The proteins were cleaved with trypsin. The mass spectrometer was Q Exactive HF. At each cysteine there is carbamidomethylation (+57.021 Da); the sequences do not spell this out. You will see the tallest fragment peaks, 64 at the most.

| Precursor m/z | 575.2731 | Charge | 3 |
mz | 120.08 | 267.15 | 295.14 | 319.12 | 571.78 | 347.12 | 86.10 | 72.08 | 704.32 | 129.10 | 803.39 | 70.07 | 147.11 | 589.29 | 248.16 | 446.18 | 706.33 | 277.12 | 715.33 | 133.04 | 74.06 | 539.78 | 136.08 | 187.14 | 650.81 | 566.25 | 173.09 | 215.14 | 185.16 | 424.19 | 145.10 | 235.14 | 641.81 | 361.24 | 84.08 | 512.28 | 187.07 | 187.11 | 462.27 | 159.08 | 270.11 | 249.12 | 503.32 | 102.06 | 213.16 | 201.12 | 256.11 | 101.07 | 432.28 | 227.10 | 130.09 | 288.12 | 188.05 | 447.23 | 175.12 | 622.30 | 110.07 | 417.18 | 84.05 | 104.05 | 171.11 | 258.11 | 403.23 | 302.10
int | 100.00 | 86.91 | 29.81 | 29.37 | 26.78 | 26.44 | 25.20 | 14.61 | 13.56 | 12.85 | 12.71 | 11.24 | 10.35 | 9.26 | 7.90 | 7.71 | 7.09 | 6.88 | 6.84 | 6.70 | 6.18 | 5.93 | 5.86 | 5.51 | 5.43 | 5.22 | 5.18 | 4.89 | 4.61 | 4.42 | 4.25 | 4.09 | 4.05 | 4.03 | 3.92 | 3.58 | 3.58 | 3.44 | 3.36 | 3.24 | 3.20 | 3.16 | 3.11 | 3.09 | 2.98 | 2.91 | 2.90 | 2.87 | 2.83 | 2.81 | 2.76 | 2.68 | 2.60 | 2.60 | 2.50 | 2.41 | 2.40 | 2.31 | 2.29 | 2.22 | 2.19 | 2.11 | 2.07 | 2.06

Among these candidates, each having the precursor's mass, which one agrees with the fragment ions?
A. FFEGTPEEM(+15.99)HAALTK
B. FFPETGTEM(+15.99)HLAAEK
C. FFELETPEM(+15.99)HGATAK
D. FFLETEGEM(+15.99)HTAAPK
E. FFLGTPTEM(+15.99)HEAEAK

FFEGTPEEM(+15.99)HAALTK, candidate A.

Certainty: 99%
Peak annotations: 147.11 (y1) | 74.06 (y1²⁺) | 248.16 (y2) | 361.24 (y3) | 432.28 (y4) | 503.32 (y5) | 571.78 (y10²⁺) | 622.30 (y11²⁺) | 650.81 (y12²⁺) | 715.33 (y13²⁺) | 295.14 (b2) | 424.19 (b3) | 129.10 (y1-H2O) | 130.09 (y1-NH3) | 539.78 (y10-CH4SO²⁺) | 641.81 (y12-H2O²⁺) | 706.33 (y13-H2O²⁺) | 267.15 (a2) | 159.08 (int GT) | 187.07 (int EG) | 187.14 (int LT-CO) | 215.14 (int LT) | 227.10 (int PE) | 249.12 (int FE-CO) | 270.11 (int EGT-H2O) | 277.12 (int FE) | 288.12 (int EGT) | 70.07 (imm. P) | 84.05 (imm. E-H2O) | 84.08 (imm. K-NH3) | 86.10 (imm. L/I) | 102.06 (imm. E) | 104.05 (imm. M) | 110.07 (imm. H) | 120.08 (imm. F)